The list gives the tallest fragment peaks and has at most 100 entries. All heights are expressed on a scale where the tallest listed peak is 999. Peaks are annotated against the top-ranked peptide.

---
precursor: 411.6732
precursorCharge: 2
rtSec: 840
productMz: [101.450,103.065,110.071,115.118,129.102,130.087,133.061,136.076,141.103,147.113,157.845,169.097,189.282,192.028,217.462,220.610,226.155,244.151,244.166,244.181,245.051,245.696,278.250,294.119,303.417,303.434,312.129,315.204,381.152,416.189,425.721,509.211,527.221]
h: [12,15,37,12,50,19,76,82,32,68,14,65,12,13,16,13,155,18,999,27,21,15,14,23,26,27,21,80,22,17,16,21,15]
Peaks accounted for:
* 133.061 = y1
* 312.129 = b3
* 527.221 = b5
* 294.119 = b3-H2O
* 381.152 = b4-H2O
* 509.211 = b5-H2O
* 110.071 = imm. H
* 136.076 = imm. Y
Peptide call: SSHSQYN
Match confidence: fairly high, 90%
Modifications: none
Elemental formula: C33H47N11O14
Cleavages seen: 3 of 6
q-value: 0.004
Precursor neutral mass: 821.332 Da
Residues the ladder does not order: S1-H3, S4-Q5

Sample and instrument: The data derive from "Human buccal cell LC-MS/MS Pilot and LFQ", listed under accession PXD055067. Sample organism: Homo sapiens. Conditions of this sample: material: buccal epithelial cells; clinical group: healthy control. Digestion was done with trypsin. The mass spectrometer used was Q Exactive HF-X, with HCD as the fragmentation method.